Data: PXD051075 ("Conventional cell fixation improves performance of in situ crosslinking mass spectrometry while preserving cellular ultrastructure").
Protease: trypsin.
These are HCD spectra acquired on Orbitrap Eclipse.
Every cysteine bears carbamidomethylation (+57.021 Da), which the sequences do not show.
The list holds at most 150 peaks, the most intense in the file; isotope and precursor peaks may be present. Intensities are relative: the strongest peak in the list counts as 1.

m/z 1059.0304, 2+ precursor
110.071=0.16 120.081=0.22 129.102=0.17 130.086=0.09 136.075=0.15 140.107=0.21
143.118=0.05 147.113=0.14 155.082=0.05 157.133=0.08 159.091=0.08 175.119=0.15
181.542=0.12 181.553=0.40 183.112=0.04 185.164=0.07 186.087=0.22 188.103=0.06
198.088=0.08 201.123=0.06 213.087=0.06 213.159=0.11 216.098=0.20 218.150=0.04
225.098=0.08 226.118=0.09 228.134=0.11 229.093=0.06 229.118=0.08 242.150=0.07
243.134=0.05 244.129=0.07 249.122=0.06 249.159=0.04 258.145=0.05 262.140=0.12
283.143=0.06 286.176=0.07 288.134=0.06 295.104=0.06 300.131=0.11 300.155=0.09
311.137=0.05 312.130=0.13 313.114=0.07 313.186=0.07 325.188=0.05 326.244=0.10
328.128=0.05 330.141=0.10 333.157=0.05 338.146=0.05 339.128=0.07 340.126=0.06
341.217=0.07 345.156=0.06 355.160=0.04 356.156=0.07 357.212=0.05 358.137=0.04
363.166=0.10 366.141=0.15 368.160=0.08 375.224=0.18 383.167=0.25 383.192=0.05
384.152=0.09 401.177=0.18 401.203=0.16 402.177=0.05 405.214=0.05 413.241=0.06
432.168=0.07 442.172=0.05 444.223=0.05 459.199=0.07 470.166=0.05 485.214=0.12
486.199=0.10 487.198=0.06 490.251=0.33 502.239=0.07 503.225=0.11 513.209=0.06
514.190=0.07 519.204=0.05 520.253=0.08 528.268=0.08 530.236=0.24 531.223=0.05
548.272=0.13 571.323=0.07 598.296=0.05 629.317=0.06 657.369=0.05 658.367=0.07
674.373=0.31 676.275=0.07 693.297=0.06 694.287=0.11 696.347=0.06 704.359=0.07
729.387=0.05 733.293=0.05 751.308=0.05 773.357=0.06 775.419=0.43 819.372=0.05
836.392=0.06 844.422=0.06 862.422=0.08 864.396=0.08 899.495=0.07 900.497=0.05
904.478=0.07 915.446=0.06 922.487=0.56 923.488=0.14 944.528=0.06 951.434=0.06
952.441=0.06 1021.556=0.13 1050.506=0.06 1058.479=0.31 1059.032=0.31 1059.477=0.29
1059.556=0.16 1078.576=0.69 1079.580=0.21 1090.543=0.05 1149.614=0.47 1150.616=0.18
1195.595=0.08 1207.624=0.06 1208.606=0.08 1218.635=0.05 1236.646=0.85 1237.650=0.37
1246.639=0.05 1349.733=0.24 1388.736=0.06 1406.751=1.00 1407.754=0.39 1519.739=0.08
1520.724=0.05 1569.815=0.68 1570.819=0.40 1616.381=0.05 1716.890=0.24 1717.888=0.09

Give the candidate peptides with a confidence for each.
{"ANNTFYGLSAGVFTK[Propionyl]DIDK": "fairly high, 90%"}

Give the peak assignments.
120.081 → immonium F
129.102 → y1-H2O
130.086 → y1-NH3
136.075 → immonium Y
147.113 → y1
183.112 → internal-LS-H2O
186.087 → b2
188.103 → internal-NT-CO
198.088 → internal-NT-H2O
201.123 → internal-LS
216.098 → internal-NT
228.134 → internal-AGV
229.093 → internal-NN
229.118 → internal-DI
244.129 → y2-H2O
249.122 → internal-TF
258.145 → internal-GLS
262.140 → y2
283.143 → internal-FY-CO
286.176 → internal-TK[Propionyl]
300.131 → b3
300.155 → internal-K[Propionyl]D
311.137 → internal-FY
312.130 → internal-NNT-H2O
330.141 → internal-NNT
345.156 → internal-NTF-H2O
357.212 → y3-H2O
363.166 → internal-NTF
368.160 → internal-FYG
375.224 → y3
383.167 → b4-H2O
383.192 → internal-TK[Propionyl]D-H2O
384.152 → b4-NH3
401.177 → b4
401.203 → internal-TK[Propionyl]D
402.177 → b4 M+1
405.214 → internal-GVFT
413.241 → internal-K[Propionyl]DI
490.251 → y4
528.268 → internal-K[Propionyl]DID
530.236 → b5-H2O
531.223 → b5-NH3
548.272 → internal-FTK[Propionyl]D
674.373 → y5
693.297 → b6-H2O
694.287 → b6-NH3
751.308 → b7-NH3
775.419 → y6
864.396 → b8-NH3
904.478 → y7-H2O
922.487 → y7
923.488 → y7 M+1
1021.556 → y8
1059.032 → p++
1078.576 → y9
1079.580 → y9 M+1
1149.614 → y10
1150.616 → y10 M+1
1218.635 → y11-H2O
1236.646 → y11
1237.650 → y11 M+1
1349.733 → y12
1388.736 → y13-H2O
1406.751 → y13
1407.754 → y13 M+1
1569.815 → y14
1570.819 → y14 M+1
1716.890 → y15
1717.888 → y15 M+1

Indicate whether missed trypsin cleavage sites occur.
No missed cleavages.